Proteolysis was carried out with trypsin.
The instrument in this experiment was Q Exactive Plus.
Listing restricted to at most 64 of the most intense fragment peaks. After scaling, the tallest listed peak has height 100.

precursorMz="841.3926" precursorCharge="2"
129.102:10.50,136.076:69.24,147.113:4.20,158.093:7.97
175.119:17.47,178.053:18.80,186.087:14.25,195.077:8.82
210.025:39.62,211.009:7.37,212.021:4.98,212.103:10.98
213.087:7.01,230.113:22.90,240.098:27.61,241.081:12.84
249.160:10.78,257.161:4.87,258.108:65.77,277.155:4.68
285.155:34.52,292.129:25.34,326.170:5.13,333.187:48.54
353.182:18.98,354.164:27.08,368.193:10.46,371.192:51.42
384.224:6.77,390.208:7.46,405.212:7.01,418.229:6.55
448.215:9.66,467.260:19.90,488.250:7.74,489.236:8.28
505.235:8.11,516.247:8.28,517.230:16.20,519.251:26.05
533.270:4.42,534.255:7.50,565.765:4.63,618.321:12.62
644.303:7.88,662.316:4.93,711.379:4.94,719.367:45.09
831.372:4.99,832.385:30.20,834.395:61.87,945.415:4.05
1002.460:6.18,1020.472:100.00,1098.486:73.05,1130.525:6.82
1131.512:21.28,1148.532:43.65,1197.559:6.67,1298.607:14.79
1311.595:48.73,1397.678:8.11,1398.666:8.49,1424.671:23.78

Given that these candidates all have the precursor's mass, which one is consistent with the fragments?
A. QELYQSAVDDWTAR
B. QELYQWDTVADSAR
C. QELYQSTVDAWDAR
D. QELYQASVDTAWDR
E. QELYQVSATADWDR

B. Matched b and y ions stand at 9 for A, 15 for B, 10 for C, 9 for D and 9 for E.

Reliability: confident
Annotated peaks: 175.12 (y_1), 333.19 (y_3), 448.22 (y_4), 519.25 (y_5), 618.32 (y_6), 719.37 (y_7), 834.40 (y_8), 1020.47 (y_9), 1148.53 (y_10), 1311.60 (y_11), 1424.67 (y_12), 258.11 (b_2), 371.19 (b_3), 534.26 (b_4), 662.32 (b_5), 158.09 (y_1-NH3), 1002.46 (y_9-H2O), 1130.53 (y_10-H2O), 1131.51 (y_10-NH3), 565.77 (y_10-H2O^2+), 240.10 (b_2-H2O), 241.08 (b_2-NH3), 353.18 (b_3-H2O), 354.16 (b_3-NH3), 516.25 (b_4-H2O), 517.23 (b_4-NH3), 644.30 (b_5-H2O), 831.37 (b_6-NH3), 945.42 (b_7-H2O), 230.11 (a_2), 832.39 (p-H2O^2+), 249.16 (internal LY-CO), 277.16 (internal LY), 292.13 (internal YQ), 405.21 (internal LYQ), 136.08 (immonium Y)